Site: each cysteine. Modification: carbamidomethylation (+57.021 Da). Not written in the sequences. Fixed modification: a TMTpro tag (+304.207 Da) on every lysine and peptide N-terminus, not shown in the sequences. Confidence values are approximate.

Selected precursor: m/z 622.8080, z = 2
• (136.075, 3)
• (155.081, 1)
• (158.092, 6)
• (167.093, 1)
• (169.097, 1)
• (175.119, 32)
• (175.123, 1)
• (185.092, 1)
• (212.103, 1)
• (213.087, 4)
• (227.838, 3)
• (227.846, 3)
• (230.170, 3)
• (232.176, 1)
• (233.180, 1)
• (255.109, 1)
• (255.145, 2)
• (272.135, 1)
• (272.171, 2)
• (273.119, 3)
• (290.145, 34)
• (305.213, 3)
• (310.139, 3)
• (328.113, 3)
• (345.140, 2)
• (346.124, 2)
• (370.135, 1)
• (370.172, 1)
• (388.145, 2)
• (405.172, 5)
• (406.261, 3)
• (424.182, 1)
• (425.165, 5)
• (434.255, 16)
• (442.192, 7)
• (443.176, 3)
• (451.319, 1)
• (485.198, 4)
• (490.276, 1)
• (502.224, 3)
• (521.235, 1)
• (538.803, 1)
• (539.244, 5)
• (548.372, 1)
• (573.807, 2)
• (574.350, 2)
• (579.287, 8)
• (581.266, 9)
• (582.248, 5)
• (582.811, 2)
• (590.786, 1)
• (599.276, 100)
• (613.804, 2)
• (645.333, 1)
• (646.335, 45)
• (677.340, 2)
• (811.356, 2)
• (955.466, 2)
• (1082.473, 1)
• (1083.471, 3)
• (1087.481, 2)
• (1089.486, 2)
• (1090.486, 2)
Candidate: EPDPPDDR
Confidence in the match: 0.99
Could also be: none close
Calculated mass: 1243.6005 Da
Bonds covered: 6 of 7
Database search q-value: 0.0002
Source protein: Phosphatidylinositol 3,4,5-trisphosphate 5-phosphatase 2 (INPPL1, O15357)
Protein positions: 122-129
Species: Homo sapiens
Precursor neutral mass: 1243.601 Da
Interpreted peaks: y1-17 158.092, y1 175.119, internal PD-28 185.092, internal PD 213.087, y2-18 272.135, y2-17 273.119, y2 290.145, intact tag 305.213, internal PDP 310.139, internal PDD 328.113, y3-17 388.145, y3 405.172, a1 406.261, internal DPPD 425.165, b1 434.255, y4-17 485.198, y4 502.224, y5-18 581.266, y5-17 582.248, y5 599.276, prec-18^2+ 613.804, b3 646.335, y7 811.356, b6 955.466

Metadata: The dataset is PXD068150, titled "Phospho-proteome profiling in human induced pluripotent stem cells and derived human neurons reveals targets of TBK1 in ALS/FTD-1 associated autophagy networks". Origin (species): Homo sapiens. The study identifies TBK1 phosphorylation targets linked to ALS/FTD by comparing isogenic induced pluripotent stem cell lines with different TBK1 genotypes, both as proliferating stem cells and as induced excitatory neurons. Samples were multiplexed with TMTpro 18-plex labels and analysed by phosphoproteomics normalised to protein abundance. Sample details: method: TMTpro 18-plex, Orbitrap HCD MS2. Enzymatic digestion was performed using trypsin. Fragmentation type: HCD.